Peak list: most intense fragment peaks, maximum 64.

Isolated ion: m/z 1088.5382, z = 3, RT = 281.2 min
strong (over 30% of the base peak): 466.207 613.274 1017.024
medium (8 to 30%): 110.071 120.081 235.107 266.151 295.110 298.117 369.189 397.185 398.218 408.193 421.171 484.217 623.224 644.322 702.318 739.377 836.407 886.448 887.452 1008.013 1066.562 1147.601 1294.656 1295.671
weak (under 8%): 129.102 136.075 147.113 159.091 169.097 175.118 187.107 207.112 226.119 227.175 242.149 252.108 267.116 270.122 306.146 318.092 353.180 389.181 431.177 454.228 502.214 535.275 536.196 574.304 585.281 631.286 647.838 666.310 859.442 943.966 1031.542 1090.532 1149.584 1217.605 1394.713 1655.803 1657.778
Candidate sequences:
1. (-17.03)-QWVSFADSDIVPPASTWVFPTLGIMHHNK, probability 0.99
Modifications: cyclisation to pyroglutamate on the N-terminus; Elemental formula: C153H219N37O41S; Calculated monoisotopic mass: 3262.5910 Da; Share of listed intensity explained: 71%; Bonds covered: 14 of 28; From protein: Elongation factor 1-gamma (EEF1G, P26641); Protein positions: 97-125; Protein's organism: Homo sapiens; Precursor neutral mass: 3262.593 Da
Peaks accounted for: {"110.071": "immonium H", "120.081": "immonium F", "129.102": "y1-H2O", "147.113": "y1", "159.091": "immonium W", "169.097": "int PA", "187.107": "int VS", "207.112": "int SF-CO", "235.107": "int SF", "252.108": "int HN", "266.151": "int PPA", "270.122": "a2", "298.117": "b2", "306.146": "int SFA", "318.092": "int DSD", "353.180": "int PPAS", "369.189": "a3", "397.185": "b3", "398.218": "y3", "421.171": "int SFAD", "431.177": "int DSDI", "454.228": "int PPAST", "466.207": "b4-H2O", "484.217": "b4", "535.275": "y4", "574.304": "y10++", "613.274": "b5-H2O", "631.286": "b5", "647.838": "y11++", "666.310": "y5", "702.318": "b6", "836.407": "y7", "1008.013": "y18-H2O++", "1017.024": "y18++", "1066.562": "y19++", "1147.601": "y10", "1294.656": "y11"}

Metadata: Material from Homo sapiens was analysed. Experimental condition: material: ejaculated spermatozoa. The method of fragmentation was HCD.